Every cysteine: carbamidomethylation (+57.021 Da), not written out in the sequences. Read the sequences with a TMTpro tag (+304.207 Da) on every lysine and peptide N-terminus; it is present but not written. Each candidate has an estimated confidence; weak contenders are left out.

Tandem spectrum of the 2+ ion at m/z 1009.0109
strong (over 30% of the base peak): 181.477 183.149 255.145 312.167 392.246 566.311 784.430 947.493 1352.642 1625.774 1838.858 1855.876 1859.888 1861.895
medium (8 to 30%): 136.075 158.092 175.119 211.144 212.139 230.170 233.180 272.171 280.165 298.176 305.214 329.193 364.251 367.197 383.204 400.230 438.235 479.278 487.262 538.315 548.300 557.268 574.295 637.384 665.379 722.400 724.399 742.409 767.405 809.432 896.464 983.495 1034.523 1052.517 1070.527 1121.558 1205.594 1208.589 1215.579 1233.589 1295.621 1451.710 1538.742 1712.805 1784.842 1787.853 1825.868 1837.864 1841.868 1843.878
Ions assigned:
immonium Y 136.075
y(1)-NH3 158.092
y(1) 175.119
int. PI-CO 183.149
int. PI 211.144
y(2)-NH3 255.145
y(2) 272.171
int. PIS-H2O 280.165
int. PIS 298.176
intact tag 305.214
y(3)-NH3 312.167
y(3) 329.193
a(1) 364.251
y(4)-NH3 383.204
b(1) 392.246
y(4) 400.230
b(2) 479.278
y(5) 487.262
a(3) 538.315
b(3)-H2O 548.300
y(6)-NH3 557.268
b(3) 566.311
y(6) 574.295
a(4) 637.384
b(4) 665.379
b(5) 722.400
y(8)-NH3 767.405
y(8) 784.430
b(6) 809.432
b(7) 896.464
y(9) 947.493
b(8) 983.495
y(10) 1034.523
b(9)-H2O 1052.517
b(9) 1070.527
y(11) 1121.558
a(10) 1205.594
y(12) 1208.589
b(10)-H2O 1215.579
b(10) 1233.589
y(13) 1295.621
y(14) 1352.642
y(15) 1451.710
y(16) 1538.742
y(17) 1625.774
Possible sequences:
  SSSVGSSSSYPISSAGPR | 99%
Mods: only the fixed ones | Formula: C78[13C]7H138N22[15N]2O32 | Share of listed intensity explained: 69% | Backbone bonds with an ion: 16 of 17 | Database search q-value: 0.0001 | Protein: Plectin (Plec, Q9QXS1) | Position in protein: 4391-4408 | Organism: Mus musculus | Order taken from the database: P11-I12

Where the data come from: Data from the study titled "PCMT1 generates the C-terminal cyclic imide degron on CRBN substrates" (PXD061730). Organisms in this study: Homo sapiens and Mus musculus. Urea lysis, reduction and alkylation, methanol-chloroform precipitation, Lys-C/trypsin digestion, TMTpro 16-plex labelling, high-pH reverse-phase fractionation into 20 pooled fractions, LC-MS/MS on an Orbitrap Eclipse. Recorded for this sample: run type: fraction series; material: hippocampus; tmt channels: wild type and Crbn knockout mice (4 each); fraction: 7. Digested with trypsin. The mass spectrometer used was Orbitrap Eclipse, with HCD as the fragmentation method.